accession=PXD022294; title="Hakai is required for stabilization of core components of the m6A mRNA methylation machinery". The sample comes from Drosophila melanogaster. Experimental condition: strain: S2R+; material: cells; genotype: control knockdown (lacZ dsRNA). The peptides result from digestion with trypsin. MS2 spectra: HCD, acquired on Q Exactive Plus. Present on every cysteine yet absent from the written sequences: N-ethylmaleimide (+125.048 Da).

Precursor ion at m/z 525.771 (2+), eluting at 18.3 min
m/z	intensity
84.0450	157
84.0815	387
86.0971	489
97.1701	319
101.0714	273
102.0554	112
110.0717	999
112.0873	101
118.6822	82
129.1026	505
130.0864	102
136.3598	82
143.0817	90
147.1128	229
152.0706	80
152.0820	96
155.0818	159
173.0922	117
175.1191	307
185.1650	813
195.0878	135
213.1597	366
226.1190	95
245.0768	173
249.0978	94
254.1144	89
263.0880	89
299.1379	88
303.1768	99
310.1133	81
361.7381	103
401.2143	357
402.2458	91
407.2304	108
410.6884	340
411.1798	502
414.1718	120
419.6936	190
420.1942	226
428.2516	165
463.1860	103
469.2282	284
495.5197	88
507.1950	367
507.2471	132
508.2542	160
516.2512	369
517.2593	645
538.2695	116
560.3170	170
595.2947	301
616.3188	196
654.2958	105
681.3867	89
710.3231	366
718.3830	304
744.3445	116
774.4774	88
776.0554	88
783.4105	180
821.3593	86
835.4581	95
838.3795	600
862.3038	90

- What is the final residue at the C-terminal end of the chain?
  Arginine, R.

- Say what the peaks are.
  175.1191 = y1; 401.2143 = y3; 538.2695 = y4; 595.2947 = y5; 710.3231 = y6; 838.3795 = y7; 419.6936 = y7 2+; 469.2282 = y8 2+; 213.1597 = b2; 821.3593 = y7-NH3; 410.6884 = y7-H2O 2+; 411.1798 = y7-NH3 2+; 185.1650 = a2; 517.2593 = prec-NH3 2+; 195.0878 = internal GH; 310.1133 = internal DGH; 84.0450 = immonium E-H2O; 86.0971 = immonium L/I; 101.0714 = immonium Q; 102.0554 = immonium E; 110.0717 = immonium H; 112.0873 = immonium R-NH3

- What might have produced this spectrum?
  LVQDGHPER (99%)

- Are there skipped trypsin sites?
  No missed cleavages.

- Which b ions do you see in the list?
  b2.

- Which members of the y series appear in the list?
  y1, y3, y4, y5, y6, y7 and y8.